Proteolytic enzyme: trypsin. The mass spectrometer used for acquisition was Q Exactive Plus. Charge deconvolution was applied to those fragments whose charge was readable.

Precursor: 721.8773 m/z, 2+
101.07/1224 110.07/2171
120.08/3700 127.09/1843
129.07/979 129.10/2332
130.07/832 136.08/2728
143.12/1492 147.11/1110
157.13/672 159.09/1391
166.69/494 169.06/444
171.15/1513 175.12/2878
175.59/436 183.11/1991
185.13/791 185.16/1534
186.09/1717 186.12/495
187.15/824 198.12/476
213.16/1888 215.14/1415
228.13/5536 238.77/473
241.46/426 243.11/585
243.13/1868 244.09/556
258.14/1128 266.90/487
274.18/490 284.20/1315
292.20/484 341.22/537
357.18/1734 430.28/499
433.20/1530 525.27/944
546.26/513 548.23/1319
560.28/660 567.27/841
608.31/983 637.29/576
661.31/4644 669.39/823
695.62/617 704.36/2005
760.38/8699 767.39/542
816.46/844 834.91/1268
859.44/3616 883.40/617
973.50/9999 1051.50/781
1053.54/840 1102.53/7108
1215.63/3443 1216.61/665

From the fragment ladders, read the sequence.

For the precursor at m/z 721.8773 in charge state 2+, the neutral mass is 1441.740 Da.

We read the y series from the C-terminus, starting from water plus a proton (19.018):
y1 175.12: +156.10 = R
y3 433.20: +258.08 = a gap consistent with E + E
y4 548.23: +115.03 = D
y5 661.31: +113.08 = L/I
y6 760.38: +99.07 = V
y7 859.44: +99.06 = V
y8 973.50: +114.06 = N
y9 1102.53: +129.03 = E
y10 1215.63: +113.10 = L/I
MH+ minus the last y ion: 227.12 = a gap (could be L/I + N, or Q + V, in either order)

b ladder, starting at 1.007 for a proton, read from the N-terminus:
b 129.07: +128.06 = a gap (could be Q, or A + G, in either order)
b 228.13: +99.06 = V
b 341.22: +113.09 = L/I

From these steps alone: [128.06]VLENVVLD[258.08]R. Leu and Ile weigh the same, so both are written L.

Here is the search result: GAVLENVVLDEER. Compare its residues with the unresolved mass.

The gap of 128.06 is GA, calculated 128.059.
The gap of 258.08 is EE, calculated 258.085.
Whole peptide: calculated 1441.741 Da, measured 1441.740.

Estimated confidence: 99%
What each peak is: y8 at 973.50, y6 at 760.38, y9 at 1102.53, b3 at 228.13, y5 at 661.31, y7 at 859.44, y10 at 1215.63, y1 at 175.12, VL internal at 213.16, LE internal at 243.13, LEN internal at 357.18, VL-CO internal at 185.16, y3 at 433.20, LE-CO internal at 215.14, y4 at 548.23, AVL internal at 284.20, a2 at 101.07, y10++ at 608.31, b2 at 129.07, b6-NH3 at 567.27, EN internal at 244.09, b4 at 341.22